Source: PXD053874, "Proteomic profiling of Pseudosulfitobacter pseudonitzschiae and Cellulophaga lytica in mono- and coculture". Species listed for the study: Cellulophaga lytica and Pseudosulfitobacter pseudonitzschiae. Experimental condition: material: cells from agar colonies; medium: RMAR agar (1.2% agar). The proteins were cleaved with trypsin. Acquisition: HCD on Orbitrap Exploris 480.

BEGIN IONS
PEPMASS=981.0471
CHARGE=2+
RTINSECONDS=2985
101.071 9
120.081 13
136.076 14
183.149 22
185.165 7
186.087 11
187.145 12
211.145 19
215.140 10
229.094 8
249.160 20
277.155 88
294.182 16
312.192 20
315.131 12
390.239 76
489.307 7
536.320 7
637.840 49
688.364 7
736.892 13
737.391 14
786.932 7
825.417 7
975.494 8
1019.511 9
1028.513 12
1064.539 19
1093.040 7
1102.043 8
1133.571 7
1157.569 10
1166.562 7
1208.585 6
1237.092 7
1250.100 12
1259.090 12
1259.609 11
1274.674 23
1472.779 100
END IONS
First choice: LYLVPTPIGNLEDITFR, 90%
Molecular formula: C92H145N21O26; Monoisotopic mass: 1960.0670 Da; Explained intensity: 76%; Backbone bonds with an ion: 7 of 16; Species: Cellulophaga lytica; Observed mass: 1960.080 Da
Ions assigned:
m/z 120.081: Imm-F
m/z 136.076: Imm-Y
m/z 183.149: PI-CO internal
m/z 187.145: IT-CO internal
m/z 211.145: PI internal
m/z 215.140: IT internal
m/z 249.160: a2
m/z 277.155: b2
m/z 294.182: TPI-H2O internal
m/z 312.192: TPI internal
m/z 390.239: b3
m/z 489.307: b4
m/z 536.320: y4
m/z 637.840: y11++
m/z 688.364: y12++
m/z 736.892: y13++
m/z 737.391: y13++ isotope
m/z 1064.539: y9
m/z 1274.674: y11
m/z 1472.779: y13